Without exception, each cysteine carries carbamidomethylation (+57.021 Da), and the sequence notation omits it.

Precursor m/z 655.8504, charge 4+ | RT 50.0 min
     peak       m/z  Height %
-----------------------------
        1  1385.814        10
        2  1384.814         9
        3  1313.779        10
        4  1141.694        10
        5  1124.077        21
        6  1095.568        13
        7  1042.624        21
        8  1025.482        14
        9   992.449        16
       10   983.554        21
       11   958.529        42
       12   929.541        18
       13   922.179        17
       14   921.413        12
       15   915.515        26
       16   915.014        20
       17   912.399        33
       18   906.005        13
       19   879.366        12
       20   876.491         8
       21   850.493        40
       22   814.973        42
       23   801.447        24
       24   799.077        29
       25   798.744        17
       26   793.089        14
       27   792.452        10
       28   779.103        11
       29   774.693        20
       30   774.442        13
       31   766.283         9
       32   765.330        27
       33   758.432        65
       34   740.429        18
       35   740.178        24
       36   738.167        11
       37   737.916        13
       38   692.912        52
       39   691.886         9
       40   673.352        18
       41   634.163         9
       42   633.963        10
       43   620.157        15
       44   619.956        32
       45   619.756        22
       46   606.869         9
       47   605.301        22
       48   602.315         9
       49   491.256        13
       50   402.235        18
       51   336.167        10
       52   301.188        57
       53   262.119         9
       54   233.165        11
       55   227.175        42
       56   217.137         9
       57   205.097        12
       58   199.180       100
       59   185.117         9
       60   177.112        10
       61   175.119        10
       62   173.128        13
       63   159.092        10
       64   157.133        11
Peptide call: IIFGGGCSEALMATAVLKKAAETPGK, probability 99%
Modifications: only the fixed ones; Molecular formula: C115H194N30O35S2; Precursor mass error: -1.5 ppm; Explained intensity: 61%; Source protein: T-complex protein 1 subunit beta (CCT2, Q9W392); Position in protein: 406-431
Peak assignments: 301.188 -> y3+, 402.235 -> y4+, 602.315 -> y6+, 673.352 -> y7+, 801.447 -> y8+, 929.541 -> y9+, 1042.624 -> y10+, 1141.694 -> y11+, 606.869 -> y12++, 1313.779 -> y13+, 1384.814 -> y14+, 692.912 -> y14++, 758.432 -> y15++, 814.973 -> y16++, 850.493 -> y17++, 915.014 -> y18++, 958.529 -> y19++, 1095.568 -> y22++, 1124.077 -> y23++, 798.744 -> y24+++, 227.175 -> b2+, 921.413 -> b9+, 992.449 -> b10+, 906.005 -> y18-H2O++, 199.180 -> a2+, 205.097 -> int(FG), 262.119 -> int(FGG), 799.077 -> y24+++ M+1, 915.515 -> y18++ M+1, 1385.814 -> y14+ M+1

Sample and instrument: Sample origin: Drosophila melanogaster. Sample conditions: material: ovary; genotype: transgenic Zucchini-TurboID; treatment: bait: Zucchini-TurboID; extract: streptavidin-enriched biotinylated peptides. Peptides were produced with trypsin as the protease. Instrument = Orbitrap Eclipse; fragmentation = HCD.